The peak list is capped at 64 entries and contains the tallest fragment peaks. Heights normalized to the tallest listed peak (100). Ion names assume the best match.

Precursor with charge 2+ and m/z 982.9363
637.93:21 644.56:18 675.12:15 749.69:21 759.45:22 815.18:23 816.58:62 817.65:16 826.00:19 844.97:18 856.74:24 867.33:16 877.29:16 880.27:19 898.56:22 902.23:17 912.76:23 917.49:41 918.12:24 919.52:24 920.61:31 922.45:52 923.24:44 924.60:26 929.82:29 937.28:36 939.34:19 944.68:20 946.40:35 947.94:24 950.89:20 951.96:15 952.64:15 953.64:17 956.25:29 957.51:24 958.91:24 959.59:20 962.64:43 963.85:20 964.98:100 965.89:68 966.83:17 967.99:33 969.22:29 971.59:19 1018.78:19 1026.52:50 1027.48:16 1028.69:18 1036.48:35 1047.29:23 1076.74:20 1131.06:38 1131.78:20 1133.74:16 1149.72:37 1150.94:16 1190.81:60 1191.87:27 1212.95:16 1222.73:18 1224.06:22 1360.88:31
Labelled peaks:
759.45	y7
816.58	y8 +G
929.82	y9 +I
1076.74	y10 +F
1190.81	y11 +N
1360.88	y13 +GI
1036.48	b9
1149.72	b10 +I
644.56	b6-H2O
1131.78	b10-H2O
817.65	y8 isotope
1191.87	y11 isotope
Assignment: EM[Oxidation]EQAGINFIGGPEDADR - 90%
Mods: oxidation on M2
Precursor mass error: -0.1 ppm
Measured neutral mass: 1963.858 Da
Order taken from the database: E1-A5, G6-I7, G12-R18

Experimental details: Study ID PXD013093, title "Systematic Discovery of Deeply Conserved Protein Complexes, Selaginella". The sample was obtained from Selaginella moellendorffii. Sample details: run type: fraction series; material: green tissue; extract: native protein extract, size exclusion chromatography; fraction: SEC fraction 06. Enzyme used for proteolysis: trypsin. Acquisition was done on Orbitrap Fusion Lumos. Fragment m/z values are accurate only to about 0.5.